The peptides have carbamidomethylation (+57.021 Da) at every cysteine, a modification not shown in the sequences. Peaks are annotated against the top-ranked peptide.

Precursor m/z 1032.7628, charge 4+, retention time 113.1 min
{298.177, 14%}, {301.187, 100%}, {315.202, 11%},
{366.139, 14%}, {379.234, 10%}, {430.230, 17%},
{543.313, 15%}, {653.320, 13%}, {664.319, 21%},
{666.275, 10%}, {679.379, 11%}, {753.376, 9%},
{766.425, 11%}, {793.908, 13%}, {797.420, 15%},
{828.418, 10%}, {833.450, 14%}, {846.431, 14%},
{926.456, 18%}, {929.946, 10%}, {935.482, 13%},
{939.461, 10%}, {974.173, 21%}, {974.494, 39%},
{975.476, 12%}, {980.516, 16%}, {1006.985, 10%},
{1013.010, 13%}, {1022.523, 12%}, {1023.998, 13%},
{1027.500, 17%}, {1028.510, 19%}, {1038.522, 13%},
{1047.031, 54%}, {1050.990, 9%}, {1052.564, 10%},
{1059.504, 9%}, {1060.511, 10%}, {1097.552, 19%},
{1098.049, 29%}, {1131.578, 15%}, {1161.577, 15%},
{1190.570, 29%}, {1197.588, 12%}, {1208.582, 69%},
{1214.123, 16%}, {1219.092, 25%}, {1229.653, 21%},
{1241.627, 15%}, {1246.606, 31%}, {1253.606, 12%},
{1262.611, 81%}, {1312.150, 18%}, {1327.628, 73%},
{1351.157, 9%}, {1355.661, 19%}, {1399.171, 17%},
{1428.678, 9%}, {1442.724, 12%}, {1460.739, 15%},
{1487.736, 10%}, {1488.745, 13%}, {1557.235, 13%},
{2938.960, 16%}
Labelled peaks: [(315.202, "y3"), (1327.628, "y12"), (664.319, "y12^2"), (1428.678, "y13"), (1047.031, "y19^2"), (1097.552, "y20^2"), (1161.577, "y21^2"), (1219.092, "y22^2"), (1262.611, "y23^2"), (1312.150, "y24^2"), (1355.661, "y25^2"), (1460.739, "y27^2"), (430.230, "b5"), (543.313, "b6"), (935.482, "b10"), (1022.523, "b11"), (1208.582, "b13"), (298.177, "y3-17"), (1229.653, "y12-98"), (1038.522, "y19-17^2"), (1253.606, "y23-18^2"), (846.431, "b9-18"), (1190.570, "b13-18"), (1487.736, "b16-18"), (1028.510, "parent-17^4"), (1098.049, "y20^2+i"), (1488.745, "b16-18+i")]
Proposed sequence: ITGSALSSFASGEPLSVSDQTPAVFLHTPPPPLSEQS(ph)PAK
Match confidence: fair
Competing matches: ITGSALSSFASGEPLSVSDQTPAVFLHTPPPPLS(ph)EQSPAK - speculative
The doubt is over which residue is modified.
Measured neutral mass: 4127.022 Da

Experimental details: Origin (species): Arabidopsis thaliana. Sample conditions: strain: Col-0; genotype: wild type; material: shoot; treatment: abscisic acid (ABA); dose: 50 µM; time: 90 min; extract: phosphopeptide enrichment (HAMMOC). The digesting enzyme was trypsin. The instrument in this experiment was Q Exactive; ions were fragmented by HCD.